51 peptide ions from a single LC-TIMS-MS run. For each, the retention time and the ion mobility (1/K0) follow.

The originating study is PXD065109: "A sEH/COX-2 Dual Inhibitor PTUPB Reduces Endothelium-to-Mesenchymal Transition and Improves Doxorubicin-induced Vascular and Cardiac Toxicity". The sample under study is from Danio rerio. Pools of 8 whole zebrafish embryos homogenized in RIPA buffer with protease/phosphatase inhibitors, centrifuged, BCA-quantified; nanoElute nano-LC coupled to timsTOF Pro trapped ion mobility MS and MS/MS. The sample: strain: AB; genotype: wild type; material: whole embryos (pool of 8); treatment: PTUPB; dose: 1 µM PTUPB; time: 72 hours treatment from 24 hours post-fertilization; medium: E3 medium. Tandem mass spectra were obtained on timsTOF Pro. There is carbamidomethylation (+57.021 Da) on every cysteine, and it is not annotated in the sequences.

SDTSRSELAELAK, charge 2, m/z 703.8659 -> 1/K0 0.969, RT 29.0 min
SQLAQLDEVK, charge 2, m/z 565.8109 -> 1/K0 0.889, RT 31.8 min
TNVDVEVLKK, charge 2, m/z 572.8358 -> 1/K0 0.864, RT 28.5 min
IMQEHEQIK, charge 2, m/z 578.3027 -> 1/K0 0.886, RT 20.8 min
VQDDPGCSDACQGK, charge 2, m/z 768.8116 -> 1/K0 0.955, RT 18.4 min
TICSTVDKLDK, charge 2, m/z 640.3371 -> 1/K0 0.938, RT 27.6 min
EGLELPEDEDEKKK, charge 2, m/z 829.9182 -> 1/K0 0.997, RT 27.2 min
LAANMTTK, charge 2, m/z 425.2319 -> 1/K0 0.743, RT 21.2 min
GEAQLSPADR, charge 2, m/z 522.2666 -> 1/K0 0.809, RT 21.7 min
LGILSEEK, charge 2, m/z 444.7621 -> 1/K0 0.787, RT 31.3 min
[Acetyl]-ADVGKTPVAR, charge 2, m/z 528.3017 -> 1/K0 0.841, RT 24.6 min
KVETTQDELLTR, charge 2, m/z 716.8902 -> 1/K0 0.968, RT 27.3 min
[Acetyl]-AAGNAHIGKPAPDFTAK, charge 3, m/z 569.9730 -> 1/K0 0.816, RT 60.6 min
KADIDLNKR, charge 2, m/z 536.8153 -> 1/K0 0.858, RT 20.1 min
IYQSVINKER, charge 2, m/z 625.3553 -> 1/K0 0.946, RT 24.1 min
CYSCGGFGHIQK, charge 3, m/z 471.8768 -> 1/K0 0.769, RT 26.0 min
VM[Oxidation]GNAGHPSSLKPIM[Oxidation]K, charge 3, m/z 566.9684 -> 1/K0 0.856, RT 22.0 min
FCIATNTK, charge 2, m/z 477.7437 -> 1/K0 0.793, RT 27.4 min
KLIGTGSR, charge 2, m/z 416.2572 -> 1/K0 0.756, RT 18.9 min
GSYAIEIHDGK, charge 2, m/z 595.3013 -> 1/K0 0.901, RT 27.2 min
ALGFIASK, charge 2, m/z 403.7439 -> 1/K0 0.738, RT 33.7 min
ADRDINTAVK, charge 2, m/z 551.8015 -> 1/K0 0.858, RT 19.9 min
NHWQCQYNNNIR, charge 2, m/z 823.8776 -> 1/K0 1.000, RT 25.0 min
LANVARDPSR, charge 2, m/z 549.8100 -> 1/K0 0.857, RT 20.1 min
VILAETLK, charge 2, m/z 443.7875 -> 1/K0 0.787, RT 34.7 min
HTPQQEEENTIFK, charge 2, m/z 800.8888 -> 1/K0 1.008, RT 27.8 min
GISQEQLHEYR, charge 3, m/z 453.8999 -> 1/K0 0.743, RT 25.2 min
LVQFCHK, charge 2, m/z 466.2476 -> 1/K0 0.783, RT 23.6 min
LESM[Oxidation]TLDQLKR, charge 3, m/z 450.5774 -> 1/K0 0.741, RT 28.2 min
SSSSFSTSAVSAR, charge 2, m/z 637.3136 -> 1/K0 0.899, RT 25.7 min
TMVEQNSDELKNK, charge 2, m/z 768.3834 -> 1/K0 0.995, RT 22.1 min
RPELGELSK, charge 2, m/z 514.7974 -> 1/K0 0.816, RT 25.2 min
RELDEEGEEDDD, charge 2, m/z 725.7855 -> 1/K0 0.912, RT 20.1 min
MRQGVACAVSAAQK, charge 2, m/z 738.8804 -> 1/K0 0.982, RT 23.4 min
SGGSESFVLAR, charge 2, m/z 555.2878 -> 1/K0 0.838, RT 32.3 min
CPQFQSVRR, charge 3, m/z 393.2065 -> 1/K0 0.691, RT 22.3 min
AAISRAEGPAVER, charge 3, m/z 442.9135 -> 1/K0 0.720, RT 22.6 min
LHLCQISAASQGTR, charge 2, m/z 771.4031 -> 1/K0 0.987, RT 64.3 min
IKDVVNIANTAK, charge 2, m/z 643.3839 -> 1/K0 0.940, RT 29.4 min
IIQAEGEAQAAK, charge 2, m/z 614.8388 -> 1/K0 0.911, RT 22.5 min
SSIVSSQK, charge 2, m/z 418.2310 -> 1/K0 0.743, RT 17.3 min
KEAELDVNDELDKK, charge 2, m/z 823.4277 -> 1/K0 1.035, RT 27.5 min
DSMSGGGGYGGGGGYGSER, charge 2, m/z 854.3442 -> 1/K0 1.000, RT 23.6 min
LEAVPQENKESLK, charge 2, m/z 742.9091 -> 1/K0 0.981, RT 25.5 min
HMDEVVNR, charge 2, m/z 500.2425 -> 1/K0 0.813, RT 19.8 min
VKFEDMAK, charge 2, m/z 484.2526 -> 1/K0 0.798, RT 25.6 min
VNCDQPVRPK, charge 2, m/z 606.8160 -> 1/K0 0.892, RT 18.8 min
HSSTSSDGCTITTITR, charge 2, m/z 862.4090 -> 1/K0 1.024, RT 25.9 min
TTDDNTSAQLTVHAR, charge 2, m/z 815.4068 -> 1/K0 1.056, RT 23.9 min
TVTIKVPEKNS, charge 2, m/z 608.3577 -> 1/K0 0.904, RT 26.8 min
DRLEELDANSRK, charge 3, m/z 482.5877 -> 1/K0 0.765, RT 23.4 min